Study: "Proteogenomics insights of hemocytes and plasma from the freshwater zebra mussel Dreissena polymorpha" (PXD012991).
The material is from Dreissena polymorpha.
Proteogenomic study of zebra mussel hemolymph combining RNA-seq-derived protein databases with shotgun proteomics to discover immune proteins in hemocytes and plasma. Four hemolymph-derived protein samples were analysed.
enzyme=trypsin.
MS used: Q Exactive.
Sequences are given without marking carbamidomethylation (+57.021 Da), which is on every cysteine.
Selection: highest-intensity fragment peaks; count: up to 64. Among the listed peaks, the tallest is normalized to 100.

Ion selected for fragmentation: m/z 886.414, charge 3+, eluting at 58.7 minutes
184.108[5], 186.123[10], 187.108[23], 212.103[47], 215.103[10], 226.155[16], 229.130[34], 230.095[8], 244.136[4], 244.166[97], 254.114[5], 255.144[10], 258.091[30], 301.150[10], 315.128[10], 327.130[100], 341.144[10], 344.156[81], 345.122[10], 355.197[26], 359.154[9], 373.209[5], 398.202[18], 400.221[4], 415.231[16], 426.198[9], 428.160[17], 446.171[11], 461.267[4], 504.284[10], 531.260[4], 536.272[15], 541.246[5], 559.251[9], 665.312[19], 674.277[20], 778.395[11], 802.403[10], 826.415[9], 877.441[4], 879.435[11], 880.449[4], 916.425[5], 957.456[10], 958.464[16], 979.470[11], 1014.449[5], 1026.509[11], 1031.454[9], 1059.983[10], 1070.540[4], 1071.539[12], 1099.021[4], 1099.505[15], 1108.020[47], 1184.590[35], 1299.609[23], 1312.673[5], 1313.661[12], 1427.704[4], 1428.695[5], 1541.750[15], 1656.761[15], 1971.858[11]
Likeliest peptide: GK[Carbamyl]DVPCSTIDNKDGTFTIEYEPK (0.90)
Mods: carbamylation on K2 | Formula: C114H177N29O42S | Calculated mass: 2656.2327 Da | Bonds covered: 16 of 22 | Protein: Uncharacterized protein (DPMN_118122, A0A9D4JN80) | Precursor neutral mass: 2656.220 Da | Stretches of unproven order: G1-K2, P5-C6, S7-I9, G14-T15, P22-K23
Peak identities: y3++ at 187.108, b2-NH3 at 212.103, DV internal at 215.103, y2-H2O at 226.155, b2 at 229.130, PC-CO internal at 230.095, y2 at 244.166, PC internal at 258.091, KDG internal at 301.150, b3-NH3 at 327.130, b3 at 344.156, PCS internal at 345.122, y3-H2O at 355.197, y3 at 373.209, b4-NH3 at 426.198, PCST internal at 446.171, y4 at 536.272, PCSTI internal at 559.251, y5 at 665.312, PCSTID internal at 674.277, y6 at 778.395, y7 at 879.435, y17++ at 979.470, y8 at 1026.509, y19-H2O++ at 1099.021, y19-NH3++ at 1099.505, y19++ at 1108.020, y10 at 1184.590, y11 at 1299.609, y12 at 1427.704, y13 at 1541.750, y14 at 1656.761